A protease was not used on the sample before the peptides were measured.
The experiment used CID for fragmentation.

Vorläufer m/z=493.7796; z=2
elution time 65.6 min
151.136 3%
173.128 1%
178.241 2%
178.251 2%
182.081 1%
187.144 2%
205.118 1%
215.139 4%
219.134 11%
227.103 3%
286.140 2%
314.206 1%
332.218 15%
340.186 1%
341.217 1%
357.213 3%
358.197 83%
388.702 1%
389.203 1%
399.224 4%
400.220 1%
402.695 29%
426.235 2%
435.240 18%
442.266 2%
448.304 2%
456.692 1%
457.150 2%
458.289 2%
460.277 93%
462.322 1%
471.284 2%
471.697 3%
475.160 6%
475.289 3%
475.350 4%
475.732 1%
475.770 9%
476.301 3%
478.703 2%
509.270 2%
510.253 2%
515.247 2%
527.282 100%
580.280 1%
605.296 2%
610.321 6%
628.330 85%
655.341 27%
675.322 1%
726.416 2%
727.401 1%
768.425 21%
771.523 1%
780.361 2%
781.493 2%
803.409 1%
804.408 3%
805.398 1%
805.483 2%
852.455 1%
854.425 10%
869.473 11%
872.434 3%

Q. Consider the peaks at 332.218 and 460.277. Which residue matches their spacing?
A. The gap amounts to 128.059; the matching residue is glutamine (Q) at residue mass 128.059.

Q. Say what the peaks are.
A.
ion	m/z
b5	527.282
y4	460.277
b6	655.341
b7	768.425
y3	332.218
b8	869.473
y2	219.134
IT internal	215.139
b5-H2O	509.270
IT-CO internal	187.144
b5-NH3	510.253
DGL internal	286.140
y4-H2O	442.266
y7-H2O	727.401
y3-H2O	314.206

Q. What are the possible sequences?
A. LQDGLQITV (95%)
Probable second peptide in the scan: ALSQDIPEI, charge 2, m/z 493.26; its peaks: y3 358.197, b4 400.220, y4 471.284, b5 515.247, b6 628.330, b8 854.425